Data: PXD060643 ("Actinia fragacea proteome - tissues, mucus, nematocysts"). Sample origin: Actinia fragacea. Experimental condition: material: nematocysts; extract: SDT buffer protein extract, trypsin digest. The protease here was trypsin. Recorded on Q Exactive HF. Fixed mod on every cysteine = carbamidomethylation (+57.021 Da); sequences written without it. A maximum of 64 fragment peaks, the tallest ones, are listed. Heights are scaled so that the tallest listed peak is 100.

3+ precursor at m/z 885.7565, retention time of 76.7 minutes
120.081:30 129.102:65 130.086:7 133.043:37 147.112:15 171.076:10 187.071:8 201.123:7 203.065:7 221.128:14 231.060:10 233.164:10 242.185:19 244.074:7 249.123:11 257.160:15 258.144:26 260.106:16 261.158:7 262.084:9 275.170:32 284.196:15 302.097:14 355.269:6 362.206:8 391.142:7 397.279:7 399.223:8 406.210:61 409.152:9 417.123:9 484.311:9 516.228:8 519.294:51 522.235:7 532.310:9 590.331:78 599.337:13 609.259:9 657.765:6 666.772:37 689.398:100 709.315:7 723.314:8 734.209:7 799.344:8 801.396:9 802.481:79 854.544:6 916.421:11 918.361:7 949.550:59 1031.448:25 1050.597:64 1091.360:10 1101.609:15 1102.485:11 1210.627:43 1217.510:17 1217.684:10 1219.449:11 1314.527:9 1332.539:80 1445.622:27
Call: IKLEDSDDDADDLCTFIVALMQK (high, 99%)
Explained intensity: 91%; Backbone bonds with an ion: 20 of 22; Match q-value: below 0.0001; Stretches of unproven order: I1-K2, S6-D7
Peak assignments:
120.08 → Imm-F
129.10 → y1-H2O
130.09 → y1-NH3
133.04 → Imm-C(cam)
147.11 → y1
187.07 → internal-DA
203.07 → internal-DS
221.13 → internal-TF-CO
231.06 → internal-DD
233.16 → internal-FI-CO
242.19 → b2
244.07 → internal-CT-H2O
249.12 → internal-TF
257.16 → y2-H2O
258.14 → y2-NH3
260.11 → internal-MQ
261.16 → internal-FI
262.08 → internal-CT
275.17 → y2
284.20 → internal-IVA
302.10 → internal-DDA
355.27 → b3
362.21 → internal-TFI
391.14 → internal-CTF-H2O
397.28 → internal-IVAL
406.21 → y3
409.15 → internal-CTF
417.12 → internal-DDDA
484.31 → b4
516.23 → b9^2+
519.29 → y4
522.24 → internal-LCTF
590.33 → y5
599.34 → b5
609.26 → b11^2+
657.77 → b12-H2O^2+
666.77 → b12^2+
689.40 → y6
723.31 → b13^2+
801.40 → b7
802.48 → y7
916.42 → b8
949.55 → y8
1031.45 → b9
1050.60 → y9
1102.49 → b10
1210.63 → y10
1217.51 → b11
1314.53 → b12-H2O
1332.54 → b12
1445.62 → b13